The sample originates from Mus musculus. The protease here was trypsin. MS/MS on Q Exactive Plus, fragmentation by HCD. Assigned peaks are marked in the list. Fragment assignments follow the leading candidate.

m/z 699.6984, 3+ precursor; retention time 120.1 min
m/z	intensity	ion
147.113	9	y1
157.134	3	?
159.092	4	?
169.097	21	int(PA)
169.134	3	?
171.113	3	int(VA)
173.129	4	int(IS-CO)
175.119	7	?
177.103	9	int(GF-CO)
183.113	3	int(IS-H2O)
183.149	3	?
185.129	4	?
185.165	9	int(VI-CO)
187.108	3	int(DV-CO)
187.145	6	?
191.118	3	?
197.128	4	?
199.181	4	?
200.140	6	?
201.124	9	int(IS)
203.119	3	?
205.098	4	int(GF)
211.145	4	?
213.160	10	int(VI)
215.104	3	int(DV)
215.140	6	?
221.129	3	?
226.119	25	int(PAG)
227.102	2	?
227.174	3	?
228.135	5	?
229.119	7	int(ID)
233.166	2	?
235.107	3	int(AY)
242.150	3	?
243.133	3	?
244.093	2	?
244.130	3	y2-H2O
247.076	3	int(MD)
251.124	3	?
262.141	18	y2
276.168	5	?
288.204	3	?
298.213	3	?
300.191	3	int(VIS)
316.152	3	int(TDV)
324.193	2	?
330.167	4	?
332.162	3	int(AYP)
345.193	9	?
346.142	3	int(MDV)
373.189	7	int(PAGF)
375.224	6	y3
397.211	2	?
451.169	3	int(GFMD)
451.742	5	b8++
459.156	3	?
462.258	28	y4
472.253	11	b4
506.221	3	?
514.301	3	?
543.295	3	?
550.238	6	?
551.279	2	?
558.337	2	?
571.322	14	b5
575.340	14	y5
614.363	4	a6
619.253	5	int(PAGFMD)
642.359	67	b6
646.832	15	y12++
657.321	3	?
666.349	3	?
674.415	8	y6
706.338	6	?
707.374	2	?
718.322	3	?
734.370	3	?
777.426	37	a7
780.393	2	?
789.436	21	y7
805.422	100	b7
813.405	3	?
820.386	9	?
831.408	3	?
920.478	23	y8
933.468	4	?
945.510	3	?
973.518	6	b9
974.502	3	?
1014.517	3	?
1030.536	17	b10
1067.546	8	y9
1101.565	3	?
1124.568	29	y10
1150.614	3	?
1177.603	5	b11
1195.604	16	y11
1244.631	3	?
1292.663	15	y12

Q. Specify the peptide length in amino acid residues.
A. Peptide length = 19 residues.

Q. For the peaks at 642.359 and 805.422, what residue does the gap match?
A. The observed gap, 163.063, agrees with the residue mass of tyrosine (Y), 163.063.

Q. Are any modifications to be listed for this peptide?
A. No reportable modification.

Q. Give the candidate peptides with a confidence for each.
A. VRTDVAYPAGFMDVISIDK - very high

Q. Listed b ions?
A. b4, b5, b6, b7, b8, b9, b10 and b11.

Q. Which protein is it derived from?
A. 40S ribosomal protein S4 (Rps4l, Q3V1Z5), residues 76 to 94.

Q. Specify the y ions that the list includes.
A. y1, y2, y3, y4, y5, y6, y7, y8, y9, y10, y11 and y12.